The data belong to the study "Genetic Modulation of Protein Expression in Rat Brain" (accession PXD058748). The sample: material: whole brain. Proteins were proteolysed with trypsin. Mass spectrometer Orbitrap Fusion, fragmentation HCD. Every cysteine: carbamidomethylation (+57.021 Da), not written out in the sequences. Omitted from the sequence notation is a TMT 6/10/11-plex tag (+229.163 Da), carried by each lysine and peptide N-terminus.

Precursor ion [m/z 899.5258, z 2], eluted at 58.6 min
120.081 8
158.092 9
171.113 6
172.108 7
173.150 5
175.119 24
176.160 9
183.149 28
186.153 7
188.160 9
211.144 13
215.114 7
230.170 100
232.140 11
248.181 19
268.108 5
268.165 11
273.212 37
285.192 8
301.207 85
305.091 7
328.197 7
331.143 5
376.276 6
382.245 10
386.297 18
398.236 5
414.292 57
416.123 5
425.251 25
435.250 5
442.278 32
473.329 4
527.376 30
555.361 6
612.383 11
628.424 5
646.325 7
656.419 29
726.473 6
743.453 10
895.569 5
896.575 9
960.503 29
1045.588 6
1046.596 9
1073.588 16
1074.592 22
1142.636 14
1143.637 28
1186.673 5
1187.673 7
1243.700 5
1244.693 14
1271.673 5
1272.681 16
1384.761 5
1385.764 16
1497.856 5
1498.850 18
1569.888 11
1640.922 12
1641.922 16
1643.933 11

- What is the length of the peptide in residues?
  The peptide is 15 residues long.

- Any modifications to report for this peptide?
  No, none to report.

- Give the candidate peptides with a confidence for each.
  ALLESCGLLGLPLGR [99%]

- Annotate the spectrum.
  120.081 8 ?
158.092 9 y1-NH3
171.113 6 int. GL
172.108 7 ?
173.150 5 ?
175.119 24 y1
176.160 9 ?
183.149 28 int. LP-CO
186.153 7 ?
188.160 9 ?
211.144 13 int. LP
215.114 7 y2-NH3
230.170 100 tag ion
232.140 11 y2
248.181 19 ?
268.108 5 ?
268.165 11 int. GLP
273.212 37 a1
285.192 8 ?
301.207 85 b1
305.091 7 int. SCG
328.197 7 y3-NH3
331.143 5 int. CGL
376.276 6 ?
382.245 10 ?
386.297 18 a2
398.236 5 ?
414.292 57 b2
416.123 5 ?
425.251 25 y4-NH3
435.250 5 ?
442.278 32 y4
473.329 4 ?
527.376 30 b3
555.361 6 y5
612.383 11 y6
628.424 5 a4
646.325 7 ?
656.419 29 b4
726.473 6 ?
743.453 10 b5
895.569 5 y9
896.575 9 ?
960.503 29 b7
1045.588 6 a8
1046.596 9 ?
1073.588 16 b8
1074.592 22 ?
1142.636 14 y11
1143.637 28 ?
1186.673 5 b9
1187.673 7 b9 isotope
1243.700 5 b10
1244.693 14 ?
1271.673 5 y12
1272.681 16 ?
1384.761 5 y13
1385.764 16 ?
1497.856 5 y14
1498.850 18 ?
1569.888 11 ?
1640.922 12 ?
1641.922 16 ?
1643.933 11 ?

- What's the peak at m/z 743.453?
  The peak at m/z 743.453 is the ion b5, which here means the first 5 residues (ALLES), charge 1+.

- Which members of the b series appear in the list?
  b1, b2, b3, b4, b5, b7, b8, b9 and b10.

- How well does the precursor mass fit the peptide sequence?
  Error in ppm: -0.8 (calculated m/z 899.5265).

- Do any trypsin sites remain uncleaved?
  Missed cleavages: none.